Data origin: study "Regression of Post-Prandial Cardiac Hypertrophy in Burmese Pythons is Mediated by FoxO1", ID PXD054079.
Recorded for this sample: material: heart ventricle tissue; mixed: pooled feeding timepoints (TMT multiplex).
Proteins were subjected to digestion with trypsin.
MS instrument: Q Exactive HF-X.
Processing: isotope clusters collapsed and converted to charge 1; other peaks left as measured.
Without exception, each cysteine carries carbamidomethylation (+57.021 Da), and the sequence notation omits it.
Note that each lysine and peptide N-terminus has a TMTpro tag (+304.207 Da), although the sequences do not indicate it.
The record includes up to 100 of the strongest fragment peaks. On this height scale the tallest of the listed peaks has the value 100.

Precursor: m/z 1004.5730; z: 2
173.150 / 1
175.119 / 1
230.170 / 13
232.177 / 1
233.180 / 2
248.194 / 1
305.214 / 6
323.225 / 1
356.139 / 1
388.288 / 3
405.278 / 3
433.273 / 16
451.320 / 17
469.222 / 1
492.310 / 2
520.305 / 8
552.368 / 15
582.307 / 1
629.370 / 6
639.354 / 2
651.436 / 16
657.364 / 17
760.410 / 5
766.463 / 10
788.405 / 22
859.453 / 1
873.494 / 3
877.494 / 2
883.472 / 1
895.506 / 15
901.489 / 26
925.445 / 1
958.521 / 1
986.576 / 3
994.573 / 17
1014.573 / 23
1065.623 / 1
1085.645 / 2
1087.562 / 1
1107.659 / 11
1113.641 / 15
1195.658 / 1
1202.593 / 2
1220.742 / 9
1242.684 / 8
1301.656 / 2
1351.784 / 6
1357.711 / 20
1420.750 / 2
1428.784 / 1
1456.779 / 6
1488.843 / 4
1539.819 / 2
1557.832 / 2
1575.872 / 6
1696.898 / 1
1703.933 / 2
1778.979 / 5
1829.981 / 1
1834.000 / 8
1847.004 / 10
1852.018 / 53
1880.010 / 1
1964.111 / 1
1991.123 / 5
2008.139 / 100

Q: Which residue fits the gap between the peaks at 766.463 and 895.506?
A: For a gap of 129.043, the match is glutamate (E), with residue mass 129.043.

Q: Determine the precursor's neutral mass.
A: It comes to 2007.131 Da, via (m/z − 1.00728) × 2.

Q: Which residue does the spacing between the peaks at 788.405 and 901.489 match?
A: The step is 113.084; leucine or isoleucine (L/I) has residue mass 113.084 and matches it.

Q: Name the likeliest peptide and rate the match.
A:
- QSHMLLVEDVTK [99%]

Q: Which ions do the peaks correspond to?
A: y1 at 451.32, y2 at 552.37, y3 at 651.44, y4 at 766.46, y5 at 895.51, y6 at 994.57, y7 at 1107.66, y8 at 1220.74, y9 at 1351.78, y10 at 1488.84, y11 at 1575.87, b1 at 433.27, b2 at 520.31, b3 at 657.36, b4 at 788.41, b5 at 901.49, b6 at 1014.57, b7 at 1113.64, b8 at 1242.68, b9 at 1357.71, b10 at 1456.78, b11 at 1557.83, y5-H2O at 877.49, b3-H2O at 639.35, b5-H2O at 883.47, b11-H2O at 1539.82, a1 at 405.28, a2 at 492.31, a3 at 629.37, a4 at 760.41, a5 at 873.49, a6 at 986.58, a7 at 1085.65, a10 at 1428.78, precursor at 2008.14, int SHM at 356.14, int SHML at 469.22, intact tag at 305.21